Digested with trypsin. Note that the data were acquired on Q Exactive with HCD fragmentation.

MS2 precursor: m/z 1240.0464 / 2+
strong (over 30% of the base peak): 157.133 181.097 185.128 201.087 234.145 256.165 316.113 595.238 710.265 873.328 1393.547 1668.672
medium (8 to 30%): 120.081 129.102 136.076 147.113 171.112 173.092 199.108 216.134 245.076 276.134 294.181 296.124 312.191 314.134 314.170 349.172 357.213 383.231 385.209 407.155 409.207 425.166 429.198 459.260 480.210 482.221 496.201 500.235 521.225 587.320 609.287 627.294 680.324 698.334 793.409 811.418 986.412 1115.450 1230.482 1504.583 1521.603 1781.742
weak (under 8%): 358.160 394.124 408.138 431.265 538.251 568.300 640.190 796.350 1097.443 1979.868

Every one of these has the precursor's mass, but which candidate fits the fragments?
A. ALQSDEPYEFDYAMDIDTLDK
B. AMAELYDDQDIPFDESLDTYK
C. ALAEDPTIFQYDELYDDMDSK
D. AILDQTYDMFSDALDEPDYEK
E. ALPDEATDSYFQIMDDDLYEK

Option C. Matching the b and y ions to the spectrum gives 2 for A, 1 for B, 21 for C, 2 for D and 4 for E.

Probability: 99%
Fragment annotation: 120.08 (imm. F), 129.10 (y1-H2O), 136.08 (imm. Y), 147.11 (y1), 157.13 (a2), 171.11 (int PT-CO), 173.09 (int AE-CO), 181.10 (int PT-H2O), 185.13 (b2), 199.11 (int PT), 201.09 (int AE), 216.13 (y2-H2O), 234.15 (y2), 245.08 (int ED), 256.17 (b3), 276.13 (int FQ), 294.18 (int PTI-H2O), 296.12 (int DPT-H2O), 312.19 (int PTI), 314.13 (int DPT), 314.17 (int LAE), 316.11 (int AED), 349.17 (y3), 357.21 (a4), 358.16 (int DEL), 385.21 (b4), 394.12 (int YDD), 407.16 (int QYD), 408.14 (int YDE), 429.20 (int LAED), 459.26 (int PTIF), 480.21 (y4), 482.22 (b5-H2O), 500.24 (b5), 521.23 (int YDEL), 587.32 (int PTIFQ), 595.24 (y5), 680.32 (b7-H2O), 698.33 (b7), 710.27 (y6), 793.41 (b8-H2O), 811.42 (b8), 873.33 (y7), 986.41 (y8), 1097.44 (y9-H2O), 1115.45 (y9), 1230.48 (y10), 1393.55 (y11), 1504.58 (y12-NH3), 1521.60 (y12), 1668.67 (y13), 1781.74 (y14), 1979.87 (y16)